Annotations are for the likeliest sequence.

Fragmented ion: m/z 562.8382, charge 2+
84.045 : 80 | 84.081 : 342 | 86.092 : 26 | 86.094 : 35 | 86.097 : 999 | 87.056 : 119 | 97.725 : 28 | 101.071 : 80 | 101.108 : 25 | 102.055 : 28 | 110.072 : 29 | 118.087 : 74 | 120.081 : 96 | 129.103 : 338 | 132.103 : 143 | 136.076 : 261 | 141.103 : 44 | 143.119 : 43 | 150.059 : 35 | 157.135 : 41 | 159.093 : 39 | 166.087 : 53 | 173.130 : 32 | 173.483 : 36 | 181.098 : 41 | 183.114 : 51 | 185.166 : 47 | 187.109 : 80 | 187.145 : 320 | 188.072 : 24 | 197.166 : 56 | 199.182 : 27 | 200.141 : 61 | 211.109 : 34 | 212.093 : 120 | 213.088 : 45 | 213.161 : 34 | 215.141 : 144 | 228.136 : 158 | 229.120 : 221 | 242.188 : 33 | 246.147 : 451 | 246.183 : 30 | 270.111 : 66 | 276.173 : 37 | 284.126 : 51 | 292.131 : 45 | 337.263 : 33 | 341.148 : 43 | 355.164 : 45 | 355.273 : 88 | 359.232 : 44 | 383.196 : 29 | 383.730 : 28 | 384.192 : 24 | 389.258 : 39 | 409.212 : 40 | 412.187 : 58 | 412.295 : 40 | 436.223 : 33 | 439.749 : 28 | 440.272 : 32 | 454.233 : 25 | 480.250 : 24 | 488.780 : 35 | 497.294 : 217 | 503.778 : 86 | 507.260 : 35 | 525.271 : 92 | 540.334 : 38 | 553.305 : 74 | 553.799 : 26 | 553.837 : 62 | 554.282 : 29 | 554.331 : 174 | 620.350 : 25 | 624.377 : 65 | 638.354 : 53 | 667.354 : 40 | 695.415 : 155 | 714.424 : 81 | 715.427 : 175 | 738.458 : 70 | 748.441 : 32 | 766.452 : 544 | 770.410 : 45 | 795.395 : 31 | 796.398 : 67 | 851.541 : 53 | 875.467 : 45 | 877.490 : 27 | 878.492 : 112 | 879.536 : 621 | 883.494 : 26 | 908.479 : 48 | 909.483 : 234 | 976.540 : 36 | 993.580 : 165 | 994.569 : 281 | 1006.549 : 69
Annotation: [(132.103, "y1"), (246.147, "y2"), (359.232, "y3"), (770.410, "y8"), (883.494, "y9"), (242.188, "b2"), (355.273, "b3"), (412.295, "b4"), (624.377, "b6"), (695.415, "b7"), (766.452, "b8"), (383.730, "b8^2+"), (879.536, "b9"), (440.272, "b9^2+"), (993.580, "b10"), (497.294, "b10^2+"), (228.136, "y2-18"), (229.120, "y2-17"), (337.263, "b3-18"), (748.441, "b8-18"), (488.780, "b10-17^2+"), (101.108, "a1"), (738.458, "a8"), (851.541, "a9"), (553.837, "precursor-18^2+"), (554.331, "precursor-17^2+"), (213.088, "int PD"), (270.111, "int GPD"), (284.126, "int PDA"), (341.148, "int GPDA"), (355.164, "int PDAA"), (383.196, "int LGPD"), (84.081, "imm K-17"), (86.097, "imm L/I"), (87.056, "imm N")]
Suggested sequence: KLLGPDAAINL (prob. 99%)
Mods: none; Formula: C51H89N13O15; Error: +1.5 ppm; Intensity explained: 54%; Cleavages seen: 8 of 10; From protein: Dynactin subunit 2 (DCTN2, Q13561); Location: 156-166
Probably co-isolated: KFIDPIYQV (2+), giving y1 118.087, b2 276.173, b3 389.258, y3 409.212, b6 714.424, b7 877.490

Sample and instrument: Sample source (organism): Homo sapiens. Conditions of this sample: run type: fraction series; strain: SK-N-MC expressing HLA-A*02:01; material: cells; health: Ewing sarcoma; treatment: interferon gamma; dose: 100 IU/mL; time: 24 h; extract: HLA class I peptides (bb7.2 immunoprecipitation); fraction: 4. The spectra come from peptides that were not subjected to protease digestion. Note that the data were acquired on Orbitrap Fusion with HCD fragmentation.